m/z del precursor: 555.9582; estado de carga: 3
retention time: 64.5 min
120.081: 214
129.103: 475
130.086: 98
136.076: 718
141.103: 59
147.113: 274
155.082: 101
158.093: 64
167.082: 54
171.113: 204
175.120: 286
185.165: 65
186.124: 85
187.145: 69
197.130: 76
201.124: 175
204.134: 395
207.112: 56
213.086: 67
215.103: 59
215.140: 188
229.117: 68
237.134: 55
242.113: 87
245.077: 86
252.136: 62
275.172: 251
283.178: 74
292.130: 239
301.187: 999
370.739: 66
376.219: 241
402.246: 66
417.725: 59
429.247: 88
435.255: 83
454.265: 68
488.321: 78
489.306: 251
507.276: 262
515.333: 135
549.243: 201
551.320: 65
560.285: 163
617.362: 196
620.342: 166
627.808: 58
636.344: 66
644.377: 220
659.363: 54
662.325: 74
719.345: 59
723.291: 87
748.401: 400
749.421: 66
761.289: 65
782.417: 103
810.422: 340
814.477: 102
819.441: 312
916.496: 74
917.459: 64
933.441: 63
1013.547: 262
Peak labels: 147.113 y1 +K | 204.134 y2 +G | 275.172 y3 +A | 376.219 y4 +T | 489.306 y5 +L | 620.342 y6 +M | 252.136 b4++ | 719.345 b6 +DT | 933.441 b8 +VD | 129.103 y1-H2O | 130.086 y1-NH3 | 186.124 y2-H2O
Candidate sequences:
- KVQM(ox)DTVDLMLTAGK: almost certain
Mods: oxidation on M4
Molecular formula: C70H124N18O24S2
Monoisotopic mass: 1664.8477 Da
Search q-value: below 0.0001
Species: Paracoccus denitrificans
Neutral mass: 1664.853 Da
Residues whose order the peaks leave open: K1-M4, D5-T6, V7-D8
Likely interfering peptide: AGYAMESLIR, 2+, precursor 555.78. Ions: 175.120 y1 | 292.130 b3 | 488.321 y4 | 617.362 y5 | 748.401 y6 | 819.441 y7

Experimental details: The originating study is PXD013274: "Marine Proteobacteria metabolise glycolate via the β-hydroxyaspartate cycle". The analysed material came from Paracoccus denitrificans PD1222. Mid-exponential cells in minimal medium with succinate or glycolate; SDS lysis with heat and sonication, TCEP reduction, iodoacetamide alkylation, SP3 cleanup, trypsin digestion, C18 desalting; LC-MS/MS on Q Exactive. Sample details: strain: PD1222; material: cells; time: mid-exponential phase; extract: SDS lysate, tryptic peptides (SP3). The digest was prepared with trypsin. MS/MS acquired on Q Exactive.